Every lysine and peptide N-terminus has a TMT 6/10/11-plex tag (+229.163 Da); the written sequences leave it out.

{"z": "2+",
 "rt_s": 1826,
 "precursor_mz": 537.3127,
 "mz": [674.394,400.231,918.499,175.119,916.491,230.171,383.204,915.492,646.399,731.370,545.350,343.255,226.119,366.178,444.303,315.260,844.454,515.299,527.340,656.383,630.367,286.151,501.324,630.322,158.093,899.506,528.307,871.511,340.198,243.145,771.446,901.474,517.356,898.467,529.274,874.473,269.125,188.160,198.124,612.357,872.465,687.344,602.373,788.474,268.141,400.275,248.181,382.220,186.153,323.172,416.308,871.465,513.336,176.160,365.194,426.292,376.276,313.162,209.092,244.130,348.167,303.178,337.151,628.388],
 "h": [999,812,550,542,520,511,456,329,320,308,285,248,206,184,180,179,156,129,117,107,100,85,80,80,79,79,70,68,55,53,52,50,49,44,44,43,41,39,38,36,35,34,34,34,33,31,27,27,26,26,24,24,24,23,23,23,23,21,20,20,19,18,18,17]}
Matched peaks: 175.12: y1 +R; 303.18: y2 +Q; 400.23: y3 +P; 529.27: y4 +E; 630.32: y5 +T; 731.37: y6 +T; 343.26: b1 +L; 444.30: b2 +T; 545.35: b3 +T; 674.39: b4 +E; 771.45: b5 +P; 899.51: b6 +Q; 158.09: y1-NH3; 286.15: y2-NH3; 382.22: y3-H2O; 383.20: y3-NH3; 426.29: b2-H2O; 527.34: b3-H2O; 656.38: b4-H2O; 315.26: a1; 416.31: a2; 517.36: a3; 646.40: a4; 871.51: a6; 528.31: precursor-H2O^2; 198.12: internal-PQ-CO; 226.12: internal-PQ; 230.17: cleaved tag
Likeliest peptide: LTTEPQR
ID confidence: firm, 99%
Modifications: only the fixed ones | Molecular formula: C43[13C]4H81N12[15N]O15 | Share of listed intensity explained: 67% | Cleavages seen: 6 of 6 | Neutral mass: 1072.611 Da | Stretches of unproven order: none

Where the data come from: Sample from Drosophila melanogaster. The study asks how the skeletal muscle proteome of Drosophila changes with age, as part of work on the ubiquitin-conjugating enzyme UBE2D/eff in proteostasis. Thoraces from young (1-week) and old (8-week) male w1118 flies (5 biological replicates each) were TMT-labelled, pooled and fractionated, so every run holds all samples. Sample details: run type: fraction series; strain: w1118; material: thorax (skeletal muscle), male; mixed conditions: age 1 week and 8 weeks; fraction: 15. Protease used: trypsin. Spectra from Orbitrap Fusion, fragmentation method HCD.